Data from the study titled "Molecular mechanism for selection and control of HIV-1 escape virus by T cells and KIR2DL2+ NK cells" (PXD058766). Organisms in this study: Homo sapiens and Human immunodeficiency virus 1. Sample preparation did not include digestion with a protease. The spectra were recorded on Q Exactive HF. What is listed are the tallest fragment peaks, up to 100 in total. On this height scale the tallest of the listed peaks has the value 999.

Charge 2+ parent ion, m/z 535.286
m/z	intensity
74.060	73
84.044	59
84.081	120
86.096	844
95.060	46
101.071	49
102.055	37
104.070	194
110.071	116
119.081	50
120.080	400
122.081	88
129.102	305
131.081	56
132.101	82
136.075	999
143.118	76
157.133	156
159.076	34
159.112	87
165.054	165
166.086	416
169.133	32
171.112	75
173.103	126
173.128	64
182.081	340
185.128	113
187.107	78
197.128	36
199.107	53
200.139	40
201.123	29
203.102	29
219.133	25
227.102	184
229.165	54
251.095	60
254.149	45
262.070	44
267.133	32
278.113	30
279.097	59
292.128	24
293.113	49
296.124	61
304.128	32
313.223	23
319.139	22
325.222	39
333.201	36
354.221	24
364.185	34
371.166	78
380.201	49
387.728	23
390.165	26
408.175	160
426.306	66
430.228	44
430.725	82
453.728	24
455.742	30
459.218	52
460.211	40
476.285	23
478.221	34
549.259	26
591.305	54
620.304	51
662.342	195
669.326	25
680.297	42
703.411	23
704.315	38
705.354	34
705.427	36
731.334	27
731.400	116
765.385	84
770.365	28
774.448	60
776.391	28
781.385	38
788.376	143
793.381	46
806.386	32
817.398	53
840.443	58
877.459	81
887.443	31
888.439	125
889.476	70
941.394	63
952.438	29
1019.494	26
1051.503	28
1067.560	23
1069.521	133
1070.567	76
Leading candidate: IAKIYNANY (confidence 99%)
Monoisotopic mass: 1068.5604 Da
Intensity explained: 33%
Bond coverage: 6 of 8
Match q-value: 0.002
Protein: Protein FAM216A (FAM216A, Q8WUB2)
Location: 117-125
Organism: Homo sapiens
Marked peaks: 136.075 = immonium Y | 86.096 = immonium L/I | 182.081 = y1 | 157.133 = a2 | 84.081 = immonium K-NH3 | 185.128 = b2 | 426.306 = b4 | 296.124 = y2 | 774.448 = b7 | 279.097 = y2-NH3 | 278.113 = y2-H2O | 313.223 = b3 | 476.285 = internal-AKIY | 703.411 = b6 | 387.728 = b7++